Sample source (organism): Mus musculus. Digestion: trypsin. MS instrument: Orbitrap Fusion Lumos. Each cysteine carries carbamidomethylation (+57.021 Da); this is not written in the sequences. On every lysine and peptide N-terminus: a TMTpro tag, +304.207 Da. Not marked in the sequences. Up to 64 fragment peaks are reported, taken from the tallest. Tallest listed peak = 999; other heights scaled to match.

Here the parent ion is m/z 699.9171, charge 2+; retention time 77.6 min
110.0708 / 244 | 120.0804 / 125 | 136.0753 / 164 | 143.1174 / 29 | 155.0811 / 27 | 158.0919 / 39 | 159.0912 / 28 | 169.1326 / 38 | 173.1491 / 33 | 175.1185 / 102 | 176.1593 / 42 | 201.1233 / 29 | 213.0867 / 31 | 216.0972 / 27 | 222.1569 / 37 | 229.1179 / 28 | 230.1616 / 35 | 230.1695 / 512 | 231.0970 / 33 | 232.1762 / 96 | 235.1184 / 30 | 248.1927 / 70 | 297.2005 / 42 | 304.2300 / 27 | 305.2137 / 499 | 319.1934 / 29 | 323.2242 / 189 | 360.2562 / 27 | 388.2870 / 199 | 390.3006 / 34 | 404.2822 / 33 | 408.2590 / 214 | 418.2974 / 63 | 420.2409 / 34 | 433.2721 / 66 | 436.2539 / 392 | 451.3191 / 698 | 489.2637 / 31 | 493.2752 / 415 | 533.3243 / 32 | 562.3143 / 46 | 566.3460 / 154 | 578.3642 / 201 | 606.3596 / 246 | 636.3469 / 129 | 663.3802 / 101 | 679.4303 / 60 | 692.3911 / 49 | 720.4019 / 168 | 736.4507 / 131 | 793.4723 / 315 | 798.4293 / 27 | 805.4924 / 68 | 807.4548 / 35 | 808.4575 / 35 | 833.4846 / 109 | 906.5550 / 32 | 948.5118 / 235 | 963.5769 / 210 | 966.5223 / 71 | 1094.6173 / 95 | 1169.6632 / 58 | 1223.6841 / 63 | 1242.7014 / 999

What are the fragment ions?
- 451.3191: y1 +K
- 566.3460: y2 +D
- 679.4303: y3 +L
- 736.4507: y4 +G
- 793.4723: y5 +G
- 906.5550: y6 +I
- 963.5769: y7 +G
- 436.2539: b1 +M
- 493.2752: b2 +G
- 606.3596: b3 +I
- 663.3802: b4 +G
- 720.4019: b5 +G
- 833.4846: b6 +L
- 948.5118: b7 +D
- 408.2590: a1
- 578.3642: a3
- 805.4924: a6
- 201.1233: internal LD-CO
- 229.1179: internal LD
- 305.2137: whole tag

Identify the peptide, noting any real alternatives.
MGIGGLDK
Estimated confidence: confident